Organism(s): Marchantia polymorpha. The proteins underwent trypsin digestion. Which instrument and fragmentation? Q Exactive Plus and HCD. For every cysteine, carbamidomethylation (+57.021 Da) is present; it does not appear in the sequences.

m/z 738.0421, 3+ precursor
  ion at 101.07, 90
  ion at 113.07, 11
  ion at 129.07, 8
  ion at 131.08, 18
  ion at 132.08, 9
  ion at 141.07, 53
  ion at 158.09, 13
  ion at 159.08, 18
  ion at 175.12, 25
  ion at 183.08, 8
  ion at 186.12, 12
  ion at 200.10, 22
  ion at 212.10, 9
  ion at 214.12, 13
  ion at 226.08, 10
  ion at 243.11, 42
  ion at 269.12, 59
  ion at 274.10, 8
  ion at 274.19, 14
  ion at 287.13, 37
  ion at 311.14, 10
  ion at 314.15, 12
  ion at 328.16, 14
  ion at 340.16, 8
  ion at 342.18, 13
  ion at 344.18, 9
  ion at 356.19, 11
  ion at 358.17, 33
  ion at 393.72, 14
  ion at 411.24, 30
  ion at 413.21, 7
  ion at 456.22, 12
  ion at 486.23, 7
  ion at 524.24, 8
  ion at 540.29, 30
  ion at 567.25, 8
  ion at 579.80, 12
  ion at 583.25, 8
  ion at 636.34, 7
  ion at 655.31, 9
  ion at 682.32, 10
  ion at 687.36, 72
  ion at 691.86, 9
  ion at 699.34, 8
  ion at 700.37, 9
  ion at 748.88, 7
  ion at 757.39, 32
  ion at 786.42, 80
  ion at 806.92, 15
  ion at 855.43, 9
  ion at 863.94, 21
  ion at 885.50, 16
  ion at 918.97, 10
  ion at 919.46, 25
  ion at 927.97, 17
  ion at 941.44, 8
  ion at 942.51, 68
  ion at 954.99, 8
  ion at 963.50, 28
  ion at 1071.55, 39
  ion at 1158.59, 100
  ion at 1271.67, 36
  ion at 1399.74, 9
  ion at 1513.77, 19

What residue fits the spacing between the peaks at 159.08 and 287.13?
The spacing comes out at 128.05. That corresponds to glutamine (Q), residue mass 128.06.

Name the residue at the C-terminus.
Arginine, R.

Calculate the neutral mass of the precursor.
Evaluating 3 × (m/z − 1.00728) gives 2211.104 Da.

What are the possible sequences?
GTQAQNVNQLSEGVVFEHVR 0.99

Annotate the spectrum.
* 175.12 = y1
* 274.19 = y2
* 411.24 = y3
* 540.29 = y4
* 687.36 = y5
* 344.18 = y5²⁺
* 786.42 = y6
* 393.72 = y6²⁺
* 885.50 = y7
* 942.51 = y8
* 1071.55 = y9
* 1158.59 = y10
* 579.80 = y10²⁺
* 1271.67 = y11
* 636.34 = y11²⁺
* 1399.74 = y12
* 700.37 = y12²⁺
* 1513.77 = y13
* 757.39 = y13²⁺
* 806.92 = y14²⁺
* 863.94 = y15²⁺
* 927.97 = y16²⁺
* 963.50 = y17²⁺
* 159.08 = b2
* 287.13 = b3
* 358.17 = b4
* 486.23 = b5
* 699.34 = b7
* 941.44 = b9
* 158.09 = y1-NH3
* 691.86 = y12-NH3²⁺
* 748.88 = y13-NH3²⁺
* 855.43 = y15-NH3²⁺
* 918.97 = y16-H2O²⁺
* 919.46 = y16-NH3²⁺
* 954.99 = y17-NH3²⁺
* 141.07 = b2-H2O
* 269.12 = b3-H2O
* 340.16 = b4-H2O
* 583.25 = b6-NH3
* 682.32 = b7-NH3
* 131.08 = a2
* 186.12 = int. NV-CO
* 200.10 = int. QA
* 214.12 = int. NV
* 243.11 = int. QN
* 274.10 = int. SEG
* 314.15 = int. AQN
* 328.16 = int. QAQ
* 342.18 = int. QNV
* 356.19 = int. NQL
* 413.21 = int. AQNV
* 456.22 = int. QNVN
* 101.07 = imm(Q)

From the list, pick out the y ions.
y1, y2, y3, y4, y5, y6, y7, y8, y9, y10, y11, y12, y13, y14, y15, y16 and y17.

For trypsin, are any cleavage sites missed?
Count: 0.

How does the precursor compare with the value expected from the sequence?
The computed m/z is 738.0417; the error is therefore +0.6 ppm.